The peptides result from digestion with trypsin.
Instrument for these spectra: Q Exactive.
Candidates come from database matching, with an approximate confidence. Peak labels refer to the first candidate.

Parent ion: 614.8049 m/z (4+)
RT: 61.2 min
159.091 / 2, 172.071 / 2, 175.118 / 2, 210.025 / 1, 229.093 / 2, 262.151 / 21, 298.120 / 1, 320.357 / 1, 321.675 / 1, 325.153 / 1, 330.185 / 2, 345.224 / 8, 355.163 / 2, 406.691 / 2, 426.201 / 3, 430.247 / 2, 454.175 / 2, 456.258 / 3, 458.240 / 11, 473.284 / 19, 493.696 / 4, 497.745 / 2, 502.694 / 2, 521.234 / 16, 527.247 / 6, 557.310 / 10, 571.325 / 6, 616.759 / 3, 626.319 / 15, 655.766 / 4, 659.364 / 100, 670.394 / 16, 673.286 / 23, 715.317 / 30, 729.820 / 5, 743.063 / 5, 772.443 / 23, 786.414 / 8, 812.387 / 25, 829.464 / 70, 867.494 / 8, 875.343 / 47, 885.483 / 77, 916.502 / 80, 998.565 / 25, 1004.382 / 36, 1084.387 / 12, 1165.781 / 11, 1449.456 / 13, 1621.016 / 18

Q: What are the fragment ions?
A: 175.12 -> y1, 262.15 -> y2, 521.23 -> y5, 715.32 -> y7, 875.34 -> y8, 1004.38 -> y9, 502.69 -> y9^2, 673.29 -> y13^2, 729.82 -> y14^2, 458.24 -> b5, 557.31 -> b6, 670.39 -> b7, 885.48 -> b9, 998.57 -> b10, 493.70 -> y9-H2O^2, 430.25 -> a5, 172.07 -> internal-NG, 229.09 -> internal-NGG, 571.33 -> internal-PGFGVI

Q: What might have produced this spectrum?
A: VPGFGVITNIINGGLEC[Carbamidomethyl]GHGSDSR [99%]
Likely also present: TPEQAVEGLSGLWQGIR, charge 3, m/z 614.32; its peaks: 345.22 -> y3, 473.28 -> y4, 527.25 -> b5, 659.36 -> y5, 772.44 -> y6, 829.46 -> y7, 916.50 -> y8